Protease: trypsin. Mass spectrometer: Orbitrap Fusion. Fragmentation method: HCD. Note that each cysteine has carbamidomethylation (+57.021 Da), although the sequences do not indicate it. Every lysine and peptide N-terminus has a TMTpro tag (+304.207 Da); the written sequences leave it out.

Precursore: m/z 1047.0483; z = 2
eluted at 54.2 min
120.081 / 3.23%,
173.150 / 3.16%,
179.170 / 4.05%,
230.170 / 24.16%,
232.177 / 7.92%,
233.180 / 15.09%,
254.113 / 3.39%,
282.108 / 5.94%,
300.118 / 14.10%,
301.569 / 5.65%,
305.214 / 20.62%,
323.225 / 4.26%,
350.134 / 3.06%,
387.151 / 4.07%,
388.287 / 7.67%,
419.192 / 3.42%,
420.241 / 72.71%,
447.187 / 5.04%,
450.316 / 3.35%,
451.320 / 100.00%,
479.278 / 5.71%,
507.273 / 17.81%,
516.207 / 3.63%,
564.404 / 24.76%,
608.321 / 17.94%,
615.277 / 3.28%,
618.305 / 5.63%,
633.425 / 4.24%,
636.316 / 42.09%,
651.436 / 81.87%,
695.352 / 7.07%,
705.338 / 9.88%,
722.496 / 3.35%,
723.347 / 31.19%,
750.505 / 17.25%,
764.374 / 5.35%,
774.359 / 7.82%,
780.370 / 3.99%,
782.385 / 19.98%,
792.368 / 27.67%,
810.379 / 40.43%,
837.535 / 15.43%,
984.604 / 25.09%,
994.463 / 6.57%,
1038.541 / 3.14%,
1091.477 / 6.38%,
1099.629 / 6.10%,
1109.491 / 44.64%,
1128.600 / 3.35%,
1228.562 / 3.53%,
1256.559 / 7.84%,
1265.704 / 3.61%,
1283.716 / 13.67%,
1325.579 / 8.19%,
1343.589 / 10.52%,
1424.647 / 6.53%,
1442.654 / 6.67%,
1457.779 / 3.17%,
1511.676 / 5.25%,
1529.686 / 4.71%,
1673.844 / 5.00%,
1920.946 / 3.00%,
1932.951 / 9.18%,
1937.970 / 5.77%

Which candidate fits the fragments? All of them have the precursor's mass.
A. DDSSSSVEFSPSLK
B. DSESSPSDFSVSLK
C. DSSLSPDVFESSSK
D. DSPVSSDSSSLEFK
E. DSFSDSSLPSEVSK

B

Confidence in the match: 99%
Peak labels:
* 451.320 = y1
* 651.436 = y3
* 420.241 = b1
* 1109.491 = b8
* 636.316 = b3
* 810.379 = b5
* 723.347 = b4
* 792.368 = b5-H2O
* 984.604 = y6
* 564.404 = y2
* 305.214 = intact tag
* 782.385 = a5
* 608.321 = a3
* 507.273 = b2
* 750.505 = y4
* 837.535 = y5
* 300.118 = int. PSD
* 1283.716 = y9
* 1343.589 = b10
* 705.338 = b4-H2O
* 1325.579 = b10-H2O
* 1256.559 = b9
* 695.352 = a4
* 1442.654 = b11
* 994.463 = b7
* 1424.647 = b11-H2O
* 1091.477 = b8-H2O
* 1099.629 = y7
* 282.108 = int. PSD-H2O
* 479.278 = a2
* 618.305 = b3-H2O
* 1511.676 = b12-H2O
* 447.187 = int. PSDF
* 1673.844 = y13
* 1529.686 = b12
* 633.425 = y3-H2O
* 387.151 = int. SPSD
* 1265.704 = y9-H2O
* 1228.562 = a9
* 120.081 = immonium F
* 1457.779 = y11
* 1038.541 = p-NH3++
* 350.134 = int. SDF